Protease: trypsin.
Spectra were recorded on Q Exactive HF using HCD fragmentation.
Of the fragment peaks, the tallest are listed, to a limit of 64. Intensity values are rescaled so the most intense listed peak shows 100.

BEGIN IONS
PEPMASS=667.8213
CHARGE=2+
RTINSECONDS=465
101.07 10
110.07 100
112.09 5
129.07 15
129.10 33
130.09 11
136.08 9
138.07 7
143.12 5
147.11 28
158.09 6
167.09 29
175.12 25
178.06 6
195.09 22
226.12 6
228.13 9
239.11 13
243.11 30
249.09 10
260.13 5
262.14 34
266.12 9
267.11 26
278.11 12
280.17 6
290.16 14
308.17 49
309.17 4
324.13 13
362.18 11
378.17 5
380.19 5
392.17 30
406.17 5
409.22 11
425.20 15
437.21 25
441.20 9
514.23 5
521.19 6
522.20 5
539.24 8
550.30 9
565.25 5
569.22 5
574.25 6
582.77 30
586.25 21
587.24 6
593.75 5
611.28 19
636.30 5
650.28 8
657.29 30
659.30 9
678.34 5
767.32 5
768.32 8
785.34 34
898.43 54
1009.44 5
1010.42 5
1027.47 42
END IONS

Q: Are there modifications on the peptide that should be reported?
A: Yes - carbamidomethylation on H8 and carbamidomethylation on C10.

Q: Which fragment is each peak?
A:
- 101.07: imm(Q)
- 110.07: imm(H)
- 112.09: imm(R-NH3)
- 143.12: a2
- 158.09: y1-NH3
- 167.09: internal-GH-CO
- 175.12: y1
- 195.09: internal-GH
- 239.11: internal-HE-CO
- 249.09: internal-HE-H2O
- 266.12: internal-AH(+57.02)
- 267.11: internal-HE
- 280.17: a3
- 290.16: b3-H2O
- 308.17: b3
- 324.13: internal-GHE
- 362.18: internal-HEL-H2O
- 380.19: internal-HEL
- 392.17: y3
- 409.22: a4
- 437.21: b4
- 550.30: b5
- 569.22: y4-NH3
- 574.25: y9-NH3++
- 582.77: y9++
- 586.25: y4
- 611.28: y10++
- 657.29: y5
- 659.30: p-NH3++
- 768.32: y6-NH3
- 785.34: y6
- 898.43: y7
- 1027.47: y8

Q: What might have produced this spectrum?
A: LGHELQAH(+57.02)GC(+57.02)R
Conf.: 90%

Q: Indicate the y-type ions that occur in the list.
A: y1, y3, y4, y5, y6, y7, y8, y9 and y10.

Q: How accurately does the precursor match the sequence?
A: -2.2 ppm, based on a calculated m/z of 667.8228.